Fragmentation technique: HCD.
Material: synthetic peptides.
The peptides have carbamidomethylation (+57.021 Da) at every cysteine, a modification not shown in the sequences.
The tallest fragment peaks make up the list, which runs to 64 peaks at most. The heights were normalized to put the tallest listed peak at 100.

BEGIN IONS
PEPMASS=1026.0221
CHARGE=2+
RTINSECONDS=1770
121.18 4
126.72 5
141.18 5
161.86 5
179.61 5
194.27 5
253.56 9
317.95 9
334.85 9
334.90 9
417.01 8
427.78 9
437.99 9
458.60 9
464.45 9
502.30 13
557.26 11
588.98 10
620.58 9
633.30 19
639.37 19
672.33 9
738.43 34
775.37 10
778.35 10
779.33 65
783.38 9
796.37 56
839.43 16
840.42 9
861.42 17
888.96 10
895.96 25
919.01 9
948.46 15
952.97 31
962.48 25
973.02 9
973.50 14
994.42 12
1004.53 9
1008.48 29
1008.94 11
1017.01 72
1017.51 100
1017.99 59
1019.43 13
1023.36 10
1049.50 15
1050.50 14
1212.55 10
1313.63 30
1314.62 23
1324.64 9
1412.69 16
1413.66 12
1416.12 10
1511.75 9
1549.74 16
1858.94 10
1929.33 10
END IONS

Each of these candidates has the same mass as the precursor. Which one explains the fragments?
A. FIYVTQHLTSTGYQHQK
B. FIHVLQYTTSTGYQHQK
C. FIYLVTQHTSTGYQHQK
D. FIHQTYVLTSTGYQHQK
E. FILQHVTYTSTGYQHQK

E: FILQHVTYTSTGYQHQK.

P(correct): 0.99
Peak assignments: 861.42 y7, 948.46 y8, 1049.50 y9, 1212.55 y10, 1313.63 y11, 1412.69 y12, 1549.74 y13, 775.37 y13^2, 895.96 y15^2, 502.30 b4, 639.37 b5, 738.43 b6, 1511.75 b13, 952.97 b16^2, 1017.01 p-H2O^2, 1017.51 p-NH3^2